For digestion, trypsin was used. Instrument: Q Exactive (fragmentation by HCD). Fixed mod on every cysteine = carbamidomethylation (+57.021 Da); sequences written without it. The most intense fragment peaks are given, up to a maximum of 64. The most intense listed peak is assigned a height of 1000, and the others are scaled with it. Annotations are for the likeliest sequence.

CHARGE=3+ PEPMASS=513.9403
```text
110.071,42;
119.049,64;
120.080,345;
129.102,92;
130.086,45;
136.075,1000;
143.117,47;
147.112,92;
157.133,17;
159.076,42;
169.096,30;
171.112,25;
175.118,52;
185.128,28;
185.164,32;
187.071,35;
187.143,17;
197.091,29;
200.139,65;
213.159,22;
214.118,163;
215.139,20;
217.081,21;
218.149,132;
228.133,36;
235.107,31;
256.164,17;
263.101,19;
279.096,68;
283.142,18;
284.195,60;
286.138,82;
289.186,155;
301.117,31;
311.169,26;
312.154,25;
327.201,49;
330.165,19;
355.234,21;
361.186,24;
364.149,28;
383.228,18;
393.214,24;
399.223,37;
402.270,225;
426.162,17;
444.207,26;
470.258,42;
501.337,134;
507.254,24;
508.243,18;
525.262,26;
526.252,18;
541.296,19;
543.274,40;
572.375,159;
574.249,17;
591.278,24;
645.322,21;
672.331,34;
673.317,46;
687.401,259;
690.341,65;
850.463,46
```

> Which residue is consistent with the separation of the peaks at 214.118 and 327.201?
Gap: 113.083 | Match: leucine or isoleucine (L/I) | Residue mass: 113.084

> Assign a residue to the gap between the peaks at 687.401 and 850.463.
The match is tyrosine (Y): gap 163.062, residue mass 163.063.

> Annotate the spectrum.
147.112: y1
218.149: y2
289.186: y3
402.270: y4
501.337: y5
572.375: y6
687.401: y7
850.463: y8
214.118: b2
327.201: b3
543.274: b5
690.341: b6
129.102: y1-H2O
130.086: y1-NH3
200.139: y2-H2O
197.091: b2-NH3
525.262: b5-H2O
526.252: b5-NH3
672.331: b6-H2O
673.317: b6-NH3
143.117: internal-AV-CO
157.133: internal-LA-CO
159.076: internal-DA-CO
171.112: internal-AV
185.128: internal-LA
185.164: internal-VL-CO
187.071: internal-DA
187.143: internal-LT-CO
213.159: internal-VL
215.139: internal-LT
217.081: internal-TD
228.133: internal-NL
235.107: internal-DF-CO
256.164: internal-LAA
263.101: internal-DF
279.096: internal-YD
284.195: internal-AVL
286.138: internal-DAV
312.154: internal-LTD-H2O
330.165: internal-LTD
355.234: internal-AVLA
364.149: internal-TDF
399.223: internal-DAVL
426.162: internal-DFY
444.207: internal-NLTD
120.080: immonium F
136.075: immonium Y

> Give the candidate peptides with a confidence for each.
VNLTDFYDAVLAAK (firm)

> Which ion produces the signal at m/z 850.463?
You are looking at y8 at m/z 850.463, which corresponds to the last 8 residues (YDAVLAAK), charge 1+.

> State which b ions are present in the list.
b2, b3, b5 and b6.

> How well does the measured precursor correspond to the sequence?
Taking 513.9400 as the calculated m/z, the error equals +0.7 ppm.